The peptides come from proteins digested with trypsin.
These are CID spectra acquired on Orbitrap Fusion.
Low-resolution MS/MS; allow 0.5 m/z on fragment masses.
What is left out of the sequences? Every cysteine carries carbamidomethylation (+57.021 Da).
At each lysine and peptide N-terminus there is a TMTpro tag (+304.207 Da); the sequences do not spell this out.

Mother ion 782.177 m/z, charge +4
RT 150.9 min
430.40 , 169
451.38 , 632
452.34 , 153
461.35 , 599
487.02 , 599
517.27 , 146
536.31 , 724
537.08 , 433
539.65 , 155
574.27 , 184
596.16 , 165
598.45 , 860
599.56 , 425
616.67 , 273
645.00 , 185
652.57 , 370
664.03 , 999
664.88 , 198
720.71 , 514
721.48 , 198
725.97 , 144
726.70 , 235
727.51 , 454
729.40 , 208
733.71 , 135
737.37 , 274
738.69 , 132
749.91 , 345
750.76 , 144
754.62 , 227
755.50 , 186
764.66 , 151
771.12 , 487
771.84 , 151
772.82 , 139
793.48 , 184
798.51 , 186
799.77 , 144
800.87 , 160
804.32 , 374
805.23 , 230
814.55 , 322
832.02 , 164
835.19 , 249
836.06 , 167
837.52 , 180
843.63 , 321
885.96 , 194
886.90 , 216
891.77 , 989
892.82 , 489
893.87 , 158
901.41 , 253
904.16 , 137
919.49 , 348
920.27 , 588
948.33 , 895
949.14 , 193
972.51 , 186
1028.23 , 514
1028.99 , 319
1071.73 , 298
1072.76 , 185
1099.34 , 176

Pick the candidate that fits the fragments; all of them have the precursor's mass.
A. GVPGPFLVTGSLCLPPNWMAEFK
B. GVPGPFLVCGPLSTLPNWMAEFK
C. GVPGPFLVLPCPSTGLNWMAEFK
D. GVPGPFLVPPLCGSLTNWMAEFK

B, peptide GVPGPFLVCGPLSTLPNWMAEFK. Ion types: b and y; matched: 10 for A, 14 for B, 9 for C and 8 for D.

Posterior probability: 99%
Peak annotations:
451.38	y_1
452.34	y_1+i
461.35	b_2
598.45	y_2
599.56	y_2+i
664.03	y_8(2+)
727.51	y_3
749.91	b_12(2+)
771.12	y_10(2+)
793.48	b_13(2+)
798.51	y_4
814.55	y_11(2+)
835.19	b_14-H2O(2+)
891.77	b_15-H2O(2+)
919.49	y_13(2+)
948.33	y_14(2+)
1028.23	y_15(2+)
1071.73	b_8
1072.76	b_8+i
1099.34	b_18(2+)